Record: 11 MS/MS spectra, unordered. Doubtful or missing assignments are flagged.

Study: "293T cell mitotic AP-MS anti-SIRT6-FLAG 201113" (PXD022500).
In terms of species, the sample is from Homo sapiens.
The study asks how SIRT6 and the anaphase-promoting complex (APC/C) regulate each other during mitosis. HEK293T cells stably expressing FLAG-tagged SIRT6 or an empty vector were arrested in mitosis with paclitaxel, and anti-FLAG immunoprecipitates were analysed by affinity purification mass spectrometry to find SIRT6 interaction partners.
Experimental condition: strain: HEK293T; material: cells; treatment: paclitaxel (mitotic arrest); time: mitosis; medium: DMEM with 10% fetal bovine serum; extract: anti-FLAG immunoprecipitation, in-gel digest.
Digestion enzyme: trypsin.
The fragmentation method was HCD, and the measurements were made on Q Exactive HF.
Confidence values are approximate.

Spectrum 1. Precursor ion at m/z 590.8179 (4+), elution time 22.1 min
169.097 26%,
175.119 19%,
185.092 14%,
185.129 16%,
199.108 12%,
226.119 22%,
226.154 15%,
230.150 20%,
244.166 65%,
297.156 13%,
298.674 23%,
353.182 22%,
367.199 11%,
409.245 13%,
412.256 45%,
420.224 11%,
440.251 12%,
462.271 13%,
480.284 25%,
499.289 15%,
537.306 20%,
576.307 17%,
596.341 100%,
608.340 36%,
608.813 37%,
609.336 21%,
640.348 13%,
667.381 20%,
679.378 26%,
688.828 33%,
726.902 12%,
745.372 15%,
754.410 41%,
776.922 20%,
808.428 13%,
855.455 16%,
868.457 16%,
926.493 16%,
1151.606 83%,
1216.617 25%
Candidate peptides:
1) APPTLQAETATKPQATSAPSPAPK, very strong
Residues whose order the peaks leave open: A1-P2, P3-T4, T9-T11, P13-Q14, P21-A22, P23-K24
Peak assignments: 244.166 (y2) | 412.256 (y4) | 499.289 (y5) | 596.341 (y6) | 298.674 (y6^2+) | 667.381 (y7) | 754.410 (y8) | 855.455 (y9) | 926.493 (y10) | 1151.606 (y12) | 576.307 (y12^2+) | 640.348 (y13^2+) | 776.922 (y16^2+) | 169.097 (b2) | 367.199 (b4) | 480.284 (b5) | 608.340 (b6) | 679.378 (b7) | 808.428 (b8) | 226.154 (y2-H2O) | 462.271 (b5-H2O) | 185.092 (int PS) | 199.108 (int PT) | 226.119 (int PQ) | 230.150 (int TK) | 297.156 (int PQA) | 353.182 (int APSP) | 409.245 (int PPTL) | 440.251 (int PTLQ) | 537.306 (int PPTLQ)

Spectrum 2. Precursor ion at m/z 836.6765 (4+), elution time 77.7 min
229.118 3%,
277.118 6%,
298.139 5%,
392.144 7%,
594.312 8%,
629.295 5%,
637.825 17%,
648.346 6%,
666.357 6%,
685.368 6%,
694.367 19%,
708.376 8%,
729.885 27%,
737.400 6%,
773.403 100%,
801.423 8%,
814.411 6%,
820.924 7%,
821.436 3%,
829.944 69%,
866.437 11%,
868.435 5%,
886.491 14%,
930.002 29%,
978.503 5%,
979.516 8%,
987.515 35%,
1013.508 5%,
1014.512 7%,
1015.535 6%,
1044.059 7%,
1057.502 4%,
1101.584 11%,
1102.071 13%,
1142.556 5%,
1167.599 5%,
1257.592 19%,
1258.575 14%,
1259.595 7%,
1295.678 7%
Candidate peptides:
1) LKGFGYAEFEDLDSLLSALSLNEESLGNRR, very strong
Residues whose order the peaks leave open: L1-Y6, L21-R30
Peak assignments: 594.312 (y10^2+) | 637.825 (y11^2+) | 694.367 (y12^2+) | 729.885 (y13^2+) | 773.403 (y14^2+) | 829.944 (y15^2+) | 886.491 (y16^2+) | 930.002 (y17^2+) | 987.515 (y18^2+) | 1044.059 (y19^2+) | 1101.584 (y20^2+) | 666.357 (b6) | 737.400 (b7) | 866.437 (b8) | 1013.508 (b9) | 1142.556 (b10) | 1257.592 (b11) | 629.295 (b11^2+) | 685.368 (y6-NH3) | 814.411 (y7-NH3) | 1057.502 (y9-NH3) | 821.436 (y15-NH3^2+) | 978.503 (y18-H2O^2+) | 648.346 (b6-H2O) | 229.118 (int DL) | 277.118 (int EF) | 392.144 (int FED)

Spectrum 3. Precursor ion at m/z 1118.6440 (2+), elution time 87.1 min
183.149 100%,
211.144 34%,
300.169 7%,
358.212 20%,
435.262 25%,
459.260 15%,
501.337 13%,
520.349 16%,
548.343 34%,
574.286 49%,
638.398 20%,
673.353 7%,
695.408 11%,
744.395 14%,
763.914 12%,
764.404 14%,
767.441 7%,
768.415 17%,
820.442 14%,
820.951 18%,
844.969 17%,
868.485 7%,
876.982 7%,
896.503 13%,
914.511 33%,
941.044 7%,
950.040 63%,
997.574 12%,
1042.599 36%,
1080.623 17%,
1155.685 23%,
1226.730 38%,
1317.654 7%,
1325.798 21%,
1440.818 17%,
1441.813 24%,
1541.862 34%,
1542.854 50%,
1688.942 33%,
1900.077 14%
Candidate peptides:
1) [-17.0265]-QLIPIFTDVALKFEHQLIK, very strong
Residues whose order the peaks leave open: Q1-I3, Q16-K19
Peak assignments: 501.337 (y4) | 638.398 (y5) | 767.441 (y6) | 914.511 (y7) | 1042.599 (y8) | 1155.685 (y9) | 1226.730 (y10) | 1325.798 (y11) | 1440.818 (y12) | 1541.862 (y13) | 1688.942 (y14) | 844.969 (y14^2+) | 950.040 (y16^2+) | 435.262 (b4) | 548.343 (b5) | 695.408 (b6) | 868.485 (b15^2+) | 896.503 (y7-H2O) | 941.044 (y16-H2O^2+) | 997.574 (y17-H2O^2+) | 520.349 (a5) | 183.149 (int IP-CO) | 211.144 (int IP) | 358.212 (int PIF) | 459.260 (int PIFT) | 574.286 (int PIFTD) | 673.353 (int PIFTDV) | 1441.813 (y12 13C) | 1542.854 (y13 13C)

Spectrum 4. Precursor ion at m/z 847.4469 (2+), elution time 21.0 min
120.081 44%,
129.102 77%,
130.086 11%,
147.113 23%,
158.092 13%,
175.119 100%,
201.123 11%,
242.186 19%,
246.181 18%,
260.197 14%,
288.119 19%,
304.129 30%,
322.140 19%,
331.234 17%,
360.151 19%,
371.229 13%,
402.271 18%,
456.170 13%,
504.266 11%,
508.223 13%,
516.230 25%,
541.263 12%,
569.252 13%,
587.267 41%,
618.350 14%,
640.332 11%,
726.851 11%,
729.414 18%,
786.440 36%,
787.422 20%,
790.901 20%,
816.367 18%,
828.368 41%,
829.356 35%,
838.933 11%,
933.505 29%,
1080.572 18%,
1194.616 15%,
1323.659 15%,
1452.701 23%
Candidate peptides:
1) LKEENFFGPKEEVK, very strong
Residues whose order the peaks leave open: P9-K10
Peak assignments: 147.113 (y1) | 246.181 (y2) | 504.266 (y4) | 729.414 (y6) | 786.440 (y7) | 933.505 (y8) | 1080.572 (y9) | 1194.616 (y10) | 1323.659 (y11) | 1452.701 (y12) | 726.851 (y12^2+) | 790.901 (y13^2+) | 242.186 (b2) | 371.229 (b3) | 129.102 (y1-H2O) | 130.086 (y1-NH3) | 838.933 (precursor-NH3^2+) | 120.081 (F immonium)

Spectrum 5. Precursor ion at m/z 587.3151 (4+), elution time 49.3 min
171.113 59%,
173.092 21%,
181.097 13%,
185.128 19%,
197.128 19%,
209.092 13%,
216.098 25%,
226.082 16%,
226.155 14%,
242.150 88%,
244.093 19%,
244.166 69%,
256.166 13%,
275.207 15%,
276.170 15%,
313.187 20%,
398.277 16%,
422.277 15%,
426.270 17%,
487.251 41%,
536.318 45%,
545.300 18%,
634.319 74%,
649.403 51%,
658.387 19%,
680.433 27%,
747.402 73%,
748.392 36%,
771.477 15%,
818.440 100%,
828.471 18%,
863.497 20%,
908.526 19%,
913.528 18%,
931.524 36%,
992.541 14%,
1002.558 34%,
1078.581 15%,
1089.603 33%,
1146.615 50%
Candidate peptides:
1) SVAEGLSGSLVQEPFQLATEKR, weak
Peak assignments: 992.541 (y8) | 1089.603 (y9) | 545.300 (y9^2+) | 828.471 (y7-NH3)

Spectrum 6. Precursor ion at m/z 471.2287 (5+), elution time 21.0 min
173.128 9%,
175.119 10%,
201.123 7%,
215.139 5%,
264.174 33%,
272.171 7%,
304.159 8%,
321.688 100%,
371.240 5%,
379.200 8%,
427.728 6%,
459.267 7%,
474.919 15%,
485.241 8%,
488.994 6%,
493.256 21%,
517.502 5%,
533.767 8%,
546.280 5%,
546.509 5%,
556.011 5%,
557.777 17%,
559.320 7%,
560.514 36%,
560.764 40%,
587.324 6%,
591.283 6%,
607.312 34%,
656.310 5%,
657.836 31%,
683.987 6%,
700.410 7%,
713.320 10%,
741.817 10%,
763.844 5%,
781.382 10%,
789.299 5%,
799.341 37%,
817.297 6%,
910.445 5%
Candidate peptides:
1) LGDDEDREPSLRPDDDRVPR, strong
Residues whose order the peaks leave open: L1-E8, P9-R12, P13-D14
Peak assignments: 175.119 (y1) | 272.171 (y2) | 371.240 (y3) | 264.174 (y4^2+) | 321.688 (y5^2+) | 379.200 (y6^2+) | 485.241 (y8^2+) | 474.919 (y12^3+)

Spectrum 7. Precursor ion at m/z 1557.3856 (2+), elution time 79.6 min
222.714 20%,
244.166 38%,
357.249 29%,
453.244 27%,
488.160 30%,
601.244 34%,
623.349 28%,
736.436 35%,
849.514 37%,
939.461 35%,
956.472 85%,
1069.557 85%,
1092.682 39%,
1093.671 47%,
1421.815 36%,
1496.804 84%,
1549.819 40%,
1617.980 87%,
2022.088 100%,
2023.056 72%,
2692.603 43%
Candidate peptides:
1) NDEELNKLLGGVTIAQGGVLPNIQAVLLPK, strong
Residues whose order the peaks leave open: N1-E4, N6-L8, G10-I14, A15-L20, P21-L27, P29-K30
Peak assignments: 244.166 (y2) | 357.249 (y3) | 1092.682 (y10) | 1617.980 (y16) | 488.160 (b4) | 601.244 (b5) | 956.472 (b8) | 1069.557 (b9) | 1496.804 (b14) | 2022.088 (b20) | 1549.819 (b15-H2O) | 453.244 (int PNIQ) | 623.349 (int PNIQAV)

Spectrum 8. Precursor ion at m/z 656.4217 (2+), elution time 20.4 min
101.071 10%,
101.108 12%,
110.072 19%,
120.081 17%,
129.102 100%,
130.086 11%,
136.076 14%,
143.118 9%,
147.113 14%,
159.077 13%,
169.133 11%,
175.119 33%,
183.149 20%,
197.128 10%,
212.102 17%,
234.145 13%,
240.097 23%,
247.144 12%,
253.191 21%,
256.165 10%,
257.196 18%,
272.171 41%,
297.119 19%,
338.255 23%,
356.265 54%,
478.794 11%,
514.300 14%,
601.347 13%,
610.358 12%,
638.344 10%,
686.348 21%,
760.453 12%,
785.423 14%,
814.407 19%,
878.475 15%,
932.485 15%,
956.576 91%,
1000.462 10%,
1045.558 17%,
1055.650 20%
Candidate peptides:
1) KKVPVSVNLLSK, strong
Residues whose order the peaks leave open: P4-V5, S6-L10
Peak assignments: 147.113 (y1) | 234.145 (y2) | 760.453 (y7) | 956.576 (y9) | 478.794 (y9^2+) | 1055.650 (y10) | 257.196 (b2) | 356.265 (b3) | 129.102 (y1-H2O) | 130.086 (y1-NH3) | 338.255 (b3-H2O) | 101.108 (a1) | 610.358 (int PVSVNL)

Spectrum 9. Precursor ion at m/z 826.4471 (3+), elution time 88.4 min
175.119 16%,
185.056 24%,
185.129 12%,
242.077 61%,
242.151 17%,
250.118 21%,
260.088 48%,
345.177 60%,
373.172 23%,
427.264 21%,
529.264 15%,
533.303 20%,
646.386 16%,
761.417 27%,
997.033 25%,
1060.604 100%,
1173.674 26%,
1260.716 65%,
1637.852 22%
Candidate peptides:
1) DSGILGLALDDFSISVLDIETRK, strong
Residues whose order the peaks leave open: D1-G3, L5-L9, D10-F12, S15-L17, E20-K23
Peak assignments: 533.303 (y4) | 646.386 (y5) | 761.417 (y6) | 1060.604 (y9) | 1173.674 (y10) | 1260.716 (y11) | 1637.852 (y14) | 260.088 (b3) | 373.172 (b4) | 185.056 (b2-H2O) | 242.077 (b3-H2O) | 345.177 (a4) | 185.129 (int LA) | 242.151 (int GLA)

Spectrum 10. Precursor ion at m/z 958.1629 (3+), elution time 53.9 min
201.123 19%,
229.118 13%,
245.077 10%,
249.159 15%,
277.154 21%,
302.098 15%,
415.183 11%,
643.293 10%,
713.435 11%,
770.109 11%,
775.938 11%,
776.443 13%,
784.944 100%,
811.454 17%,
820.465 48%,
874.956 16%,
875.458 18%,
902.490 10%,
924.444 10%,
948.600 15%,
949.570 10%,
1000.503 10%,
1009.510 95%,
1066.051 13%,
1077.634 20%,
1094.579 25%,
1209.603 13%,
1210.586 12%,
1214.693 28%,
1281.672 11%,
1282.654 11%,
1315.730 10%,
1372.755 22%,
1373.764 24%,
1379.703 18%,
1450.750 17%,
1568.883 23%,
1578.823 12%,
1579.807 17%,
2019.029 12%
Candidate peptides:
1) EVVDEGLIPGDGLGAAGLDSSFYGHLKR, strong
Residues whose order the peaks leave open: E1-V2, V3-L7, I8-G10, G12-L13, G14-A15, G17-L18, S20-R28
Peak assignments: 1094.579 (y9) | 1209.603 (y10) | 1379.703 (y12) | 1450.750 (y13) | 1578.823 (y15) | 874.956 (y17^2+) | 1066.051 (y21^2+) | 229.118 (b2) | 1009.510 (b10) | 1000.503 (y20-H2O^2+) | 201.123 (a2) | 302.098 (int DEG) | 415.183 (int DEGL) | 875.458 (y17^2+ 13C)

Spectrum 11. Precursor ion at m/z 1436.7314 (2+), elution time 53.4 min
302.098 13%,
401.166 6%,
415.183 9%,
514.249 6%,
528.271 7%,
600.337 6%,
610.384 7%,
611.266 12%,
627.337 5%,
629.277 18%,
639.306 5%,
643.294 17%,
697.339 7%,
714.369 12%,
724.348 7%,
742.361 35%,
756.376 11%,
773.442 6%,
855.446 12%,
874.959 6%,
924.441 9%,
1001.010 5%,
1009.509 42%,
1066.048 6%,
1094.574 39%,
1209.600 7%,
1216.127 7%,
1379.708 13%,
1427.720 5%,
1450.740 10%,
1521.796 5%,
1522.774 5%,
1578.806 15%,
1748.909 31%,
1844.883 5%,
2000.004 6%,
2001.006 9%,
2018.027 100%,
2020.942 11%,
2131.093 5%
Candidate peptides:
1) EVVDEGLIPGDGLGAAGLDSSFYGHLKR, strong
Residues whose order the peaks leave open: E1-G6, P9-D11, G12-L13, G14-A15, G17-L18, S20-F22, G24-R28
Peak assignments: 610.384 (y5) | 773.442 (y6) | 1094.574 (y9) | 1209.600 (y10) | 1379.708 (y12) | 1450.740 (y13) | 1578.806 (y15) | 1748.909 (y17) | 874.959 (y17^2+) | 2131.093 (y21) | 1066.048 (y21^2+) | 629.277 (b6) | 742.361 (b7) | 855.446 (b8) | 2000.004 (y20-H2O) | 611.266 (b6-H2O) | 724.348 (b7-H2O) | 714.369 (a7) | 1427.720 (precursor-H2O^2+) | 302.098 (int DEG) | 401.166 (int VDEG) | 415.183 (int DEGL) | 2001.006 (y20-H2O 13C)